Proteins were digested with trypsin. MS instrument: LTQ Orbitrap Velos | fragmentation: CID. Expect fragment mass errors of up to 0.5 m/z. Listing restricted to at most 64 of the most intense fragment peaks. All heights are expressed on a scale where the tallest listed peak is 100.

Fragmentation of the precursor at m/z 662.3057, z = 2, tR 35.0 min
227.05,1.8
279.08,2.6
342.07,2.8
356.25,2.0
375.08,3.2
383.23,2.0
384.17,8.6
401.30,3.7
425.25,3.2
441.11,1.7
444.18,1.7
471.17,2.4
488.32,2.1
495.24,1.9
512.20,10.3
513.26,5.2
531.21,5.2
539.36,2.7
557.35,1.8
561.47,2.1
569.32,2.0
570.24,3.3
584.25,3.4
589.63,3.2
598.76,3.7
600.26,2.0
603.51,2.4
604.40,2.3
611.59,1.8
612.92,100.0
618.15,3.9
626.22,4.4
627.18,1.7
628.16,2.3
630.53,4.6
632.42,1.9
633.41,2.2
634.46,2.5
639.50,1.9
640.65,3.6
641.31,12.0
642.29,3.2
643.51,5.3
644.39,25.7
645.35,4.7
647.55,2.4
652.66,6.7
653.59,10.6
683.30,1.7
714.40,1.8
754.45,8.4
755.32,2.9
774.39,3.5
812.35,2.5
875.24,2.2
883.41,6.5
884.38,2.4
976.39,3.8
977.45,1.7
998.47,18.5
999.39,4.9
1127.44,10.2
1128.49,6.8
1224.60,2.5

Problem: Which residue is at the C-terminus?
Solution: Arginine (R).

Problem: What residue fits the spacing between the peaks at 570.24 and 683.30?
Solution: Between the peaks lies a gap of 113.06, matching leucine or isoleucine (L/I), for which the residue mass is 113.08.

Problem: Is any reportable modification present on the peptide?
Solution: The answer is no.

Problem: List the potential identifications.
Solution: VPEDELESSYR (confidence 99%)

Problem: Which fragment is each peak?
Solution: 425.25 [y3]; 495.24 [y4-NH3]; 512.20 [y4]; 570.24 [b5]; 612.92 [y10++]; 641.31 [y5]; 642.29 [y5 isotope]; 653.59 [precursor-H2O++]; 683.30 [b6]; 754.45 [y6]; 755.32 [y6 isotope]; 812.35 [b7]; 883.41 [y7]; 884.38 [y7 isotope]; 998.47 [y8]; 999.39 [y8 isotope]; 1127.44 [y9]; 1128.49 [y9 isotope]; 1224.60 [y10]

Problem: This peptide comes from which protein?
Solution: VOC family protein (JK351_14330, A0A8T5CTK3), residues 80 to 90.

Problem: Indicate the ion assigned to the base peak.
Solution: m/z 612.92, ion y10++, the last 10 residues (PEDELESSYR), charge 2+.

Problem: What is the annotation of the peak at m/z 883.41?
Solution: For m/z 883.41, the assignment is y7: the last 7 residues (ELESSYR), charge 1+.